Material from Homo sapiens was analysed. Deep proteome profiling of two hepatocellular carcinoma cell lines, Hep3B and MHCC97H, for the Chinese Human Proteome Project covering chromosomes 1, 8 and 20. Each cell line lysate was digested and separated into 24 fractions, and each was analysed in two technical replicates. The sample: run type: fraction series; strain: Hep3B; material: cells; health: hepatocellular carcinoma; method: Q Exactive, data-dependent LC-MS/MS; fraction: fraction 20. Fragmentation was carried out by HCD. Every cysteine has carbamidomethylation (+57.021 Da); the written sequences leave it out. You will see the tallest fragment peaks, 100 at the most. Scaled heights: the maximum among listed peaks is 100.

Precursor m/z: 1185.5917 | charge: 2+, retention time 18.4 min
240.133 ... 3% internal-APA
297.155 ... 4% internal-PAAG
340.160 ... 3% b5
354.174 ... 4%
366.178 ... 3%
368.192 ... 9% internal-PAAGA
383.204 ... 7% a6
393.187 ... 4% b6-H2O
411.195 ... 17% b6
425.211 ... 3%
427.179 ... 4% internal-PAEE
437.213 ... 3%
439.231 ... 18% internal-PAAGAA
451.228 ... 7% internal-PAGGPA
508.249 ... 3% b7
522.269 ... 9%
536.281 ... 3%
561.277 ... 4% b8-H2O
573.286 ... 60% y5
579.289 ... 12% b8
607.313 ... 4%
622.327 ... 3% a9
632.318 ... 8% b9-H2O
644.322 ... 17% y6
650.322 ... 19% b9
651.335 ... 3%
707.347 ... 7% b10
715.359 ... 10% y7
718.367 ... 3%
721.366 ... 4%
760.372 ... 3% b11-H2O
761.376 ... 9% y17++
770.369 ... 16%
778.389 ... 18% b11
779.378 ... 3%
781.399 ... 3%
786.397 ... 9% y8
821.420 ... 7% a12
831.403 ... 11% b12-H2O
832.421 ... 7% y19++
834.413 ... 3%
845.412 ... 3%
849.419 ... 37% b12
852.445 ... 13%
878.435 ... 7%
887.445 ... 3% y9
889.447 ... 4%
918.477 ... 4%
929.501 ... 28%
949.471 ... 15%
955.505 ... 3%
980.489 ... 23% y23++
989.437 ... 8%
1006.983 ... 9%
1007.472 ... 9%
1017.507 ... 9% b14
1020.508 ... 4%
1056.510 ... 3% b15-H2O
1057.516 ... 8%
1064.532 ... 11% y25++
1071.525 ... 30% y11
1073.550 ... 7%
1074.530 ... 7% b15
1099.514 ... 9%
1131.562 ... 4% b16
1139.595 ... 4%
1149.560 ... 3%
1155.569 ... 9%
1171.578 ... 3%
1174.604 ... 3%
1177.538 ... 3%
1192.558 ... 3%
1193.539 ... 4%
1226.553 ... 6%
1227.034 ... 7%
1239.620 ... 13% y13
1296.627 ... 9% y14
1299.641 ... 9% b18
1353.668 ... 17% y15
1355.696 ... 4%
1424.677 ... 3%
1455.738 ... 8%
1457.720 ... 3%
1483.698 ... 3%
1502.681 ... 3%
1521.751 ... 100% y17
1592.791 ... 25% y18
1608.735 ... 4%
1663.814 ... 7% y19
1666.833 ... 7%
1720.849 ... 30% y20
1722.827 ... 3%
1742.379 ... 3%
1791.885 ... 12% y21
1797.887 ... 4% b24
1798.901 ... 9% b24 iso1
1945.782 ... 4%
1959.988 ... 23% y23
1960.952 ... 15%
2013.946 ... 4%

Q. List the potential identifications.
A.
1) GAGGPAPAAGAAPAGGPAPSTAAAPAEEK	almost certain, 99%